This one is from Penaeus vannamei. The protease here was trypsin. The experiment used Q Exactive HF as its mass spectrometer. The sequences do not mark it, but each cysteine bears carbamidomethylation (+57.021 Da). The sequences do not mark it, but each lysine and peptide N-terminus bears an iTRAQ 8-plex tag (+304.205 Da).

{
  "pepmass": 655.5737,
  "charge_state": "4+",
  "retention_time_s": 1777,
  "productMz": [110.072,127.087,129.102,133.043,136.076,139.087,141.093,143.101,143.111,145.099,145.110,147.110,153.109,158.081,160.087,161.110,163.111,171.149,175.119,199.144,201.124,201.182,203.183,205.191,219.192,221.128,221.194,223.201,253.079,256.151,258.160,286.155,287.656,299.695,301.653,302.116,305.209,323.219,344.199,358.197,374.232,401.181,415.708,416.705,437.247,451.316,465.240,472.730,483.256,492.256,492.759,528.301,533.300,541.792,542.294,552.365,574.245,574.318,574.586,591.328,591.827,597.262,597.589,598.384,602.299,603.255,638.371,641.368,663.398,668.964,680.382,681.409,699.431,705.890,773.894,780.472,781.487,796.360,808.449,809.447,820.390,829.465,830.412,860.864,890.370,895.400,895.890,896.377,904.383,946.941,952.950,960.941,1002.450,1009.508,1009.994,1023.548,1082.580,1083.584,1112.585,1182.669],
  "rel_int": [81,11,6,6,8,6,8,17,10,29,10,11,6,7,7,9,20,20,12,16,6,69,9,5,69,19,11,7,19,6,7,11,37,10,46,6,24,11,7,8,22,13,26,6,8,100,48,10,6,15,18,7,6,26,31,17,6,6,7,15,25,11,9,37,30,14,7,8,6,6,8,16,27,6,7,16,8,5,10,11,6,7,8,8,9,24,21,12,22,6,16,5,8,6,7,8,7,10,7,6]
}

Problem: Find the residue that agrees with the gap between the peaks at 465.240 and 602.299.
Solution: With a residue mass of 137.059, histidine (H) matches the gap of 137.059.

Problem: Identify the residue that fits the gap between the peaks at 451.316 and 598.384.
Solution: The spacing comes out at 147.068. That corresponds to phenylalanine (F), residue mass 147.068.

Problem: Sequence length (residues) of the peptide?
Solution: Number of residues: 16.

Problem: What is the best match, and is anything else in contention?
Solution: CHLDNESCRDESITFK
Estimated probability: 99%

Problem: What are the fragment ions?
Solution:
m/z 110.072: H immonium
m/z 133.043: C(cam) immonium
m/z 299.695: y2(2+)
m/z 301.653: b2(2+)
m/z 305.209: intact tag
m/z 358.197: b3(2+)
m/z 415.708: b4(2+)
m/z 437.247: a1
m/z 451.316: y1
m/z 465.240: b1
m/z 472.730: b5(2+)
m/z 574.245: b11(3+)
m/z 598.384: y2
m/z 602.299: b2
m/z 603.255: b12(3+)
m/z 699.431: y3
m/z 773.894: y10(2+)
m/z 830.412: b4
m/z 860.864: b11(2+)
m/z 904.383: b12(2+)
m/z 952.950: y13(2+)
m/z 1002.450: b14-18(2+)

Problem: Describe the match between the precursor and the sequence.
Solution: We calculate m/z 655.5742, so the error is -0.8 ppm.

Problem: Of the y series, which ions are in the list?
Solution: y1, y2, y3, y10 and y13.

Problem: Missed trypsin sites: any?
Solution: After R9; 1 in total.